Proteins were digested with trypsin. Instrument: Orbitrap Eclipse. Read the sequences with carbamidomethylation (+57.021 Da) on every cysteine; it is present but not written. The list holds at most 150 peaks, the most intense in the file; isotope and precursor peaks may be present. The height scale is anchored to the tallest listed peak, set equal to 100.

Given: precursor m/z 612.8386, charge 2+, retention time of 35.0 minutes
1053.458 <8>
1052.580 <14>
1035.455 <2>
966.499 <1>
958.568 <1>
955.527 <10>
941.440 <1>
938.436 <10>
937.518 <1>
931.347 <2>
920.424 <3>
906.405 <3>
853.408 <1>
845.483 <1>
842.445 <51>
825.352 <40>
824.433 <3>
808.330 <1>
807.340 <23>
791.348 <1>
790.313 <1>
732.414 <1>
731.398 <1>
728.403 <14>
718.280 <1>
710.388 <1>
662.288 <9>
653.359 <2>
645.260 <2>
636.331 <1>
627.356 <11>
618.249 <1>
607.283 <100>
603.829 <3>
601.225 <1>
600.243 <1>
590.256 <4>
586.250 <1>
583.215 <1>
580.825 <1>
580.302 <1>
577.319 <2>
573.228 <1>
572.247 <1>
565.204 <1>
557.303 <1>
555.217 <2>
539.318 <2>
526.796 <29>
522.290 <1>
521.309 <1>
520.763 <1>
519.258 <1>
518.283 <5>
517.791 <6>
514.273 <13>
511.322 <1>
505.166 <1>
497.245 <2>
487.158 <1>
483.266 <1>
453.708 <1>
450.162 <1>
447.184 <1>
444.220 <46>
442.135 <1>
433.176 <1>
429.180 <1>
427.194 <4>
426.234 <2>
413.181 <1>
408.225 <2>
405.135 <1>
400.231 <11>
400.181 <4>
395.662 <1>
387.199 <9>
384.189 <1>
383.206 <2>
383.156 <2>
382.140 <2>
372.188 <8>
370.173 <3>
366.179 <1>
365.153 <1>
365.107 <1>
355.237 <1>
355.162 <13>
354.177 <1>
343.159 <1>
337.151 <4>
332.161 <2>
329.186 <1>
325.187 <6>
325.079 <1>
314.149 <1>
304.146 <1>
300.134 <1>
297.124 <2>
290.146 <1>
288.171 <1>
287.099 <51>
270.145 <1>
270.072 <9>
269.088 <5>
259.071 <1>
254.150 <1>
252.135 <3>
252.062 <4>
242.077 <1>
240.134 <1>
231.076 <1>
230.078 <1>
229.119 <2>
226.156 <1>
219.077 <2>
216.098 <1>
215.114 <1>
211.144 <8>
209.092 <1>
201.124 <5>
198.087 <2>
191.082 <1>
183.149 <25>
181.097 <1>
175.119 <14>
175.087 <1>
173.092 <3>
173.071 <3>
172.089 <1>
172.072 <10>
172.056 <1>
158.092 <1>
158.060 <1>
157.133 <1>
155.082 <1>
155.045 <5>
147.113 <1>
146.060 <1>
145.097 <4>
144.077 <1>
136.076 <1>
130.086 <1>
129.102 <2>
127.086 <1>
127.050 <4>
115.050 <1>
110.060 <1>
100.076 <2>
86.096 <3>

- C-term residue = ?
  R, arginine.

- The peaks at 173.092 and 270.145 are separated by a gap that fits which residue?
  The spacing comes out at 97.053. That corresponds to proline (P), residue mass 97.053.

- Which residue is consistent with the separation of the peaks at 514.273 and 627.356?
  A difference of 113.083 is observed; it matches leucine or isoleucine (L/I), residue mass 113.084.

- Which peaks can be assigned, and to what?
  175.119 is y_1+ +R, 400.231 is y_3+ +PQ, 514.273 is y_4+ +N, 627.356 is y_5+ +L, 728.403 is y_6+ +T, 842.445 is y_7+ +N, 955.527 is y_8+ +I, 1052.580 is y_9+ +P, 526.796 is y_9++, 577.319 is y_10++ +T, 173.092 is b_2+ +AT, 270.145 is b_3+ +P, 158.092 is y_1-NH3+, 383.206 is y_3-NH3+, 497.245 is y_4-NH3+, 710.388 is y_6-H2O+, 824.433 is y_7-H2O+, 937.518 is y_8-H2O+, 517.791 is y_9-H2O++, 518.283 is y_9-NH3++, 155.082 is b_2-H2O+, 252.135 is b_3-H2O+, 580.302 is b_6-H2O+, 145.097 is a_2+, 603.829 is prec-H2O++, 325.187 is int(PIN), 426.234 is int(TPIN), 539.318 is int(PINTL), 653.359 is int(PINTLN), 86.096 is imm. L/I

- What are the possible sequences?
  ATPINTLNPQR, probability 99%

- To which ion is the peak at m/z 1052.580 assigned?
  m/z 1052.580 represents y_9+, namely the last 9 residues (PINTLNPQR), charge 1+.

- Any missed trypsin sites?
  Zero missed sites.

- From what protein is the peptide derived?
  Protein root UVB sensitive 2 (KIW84_032055, A0A9D5B1Q2, Pisum sativum), residues 254 to 264.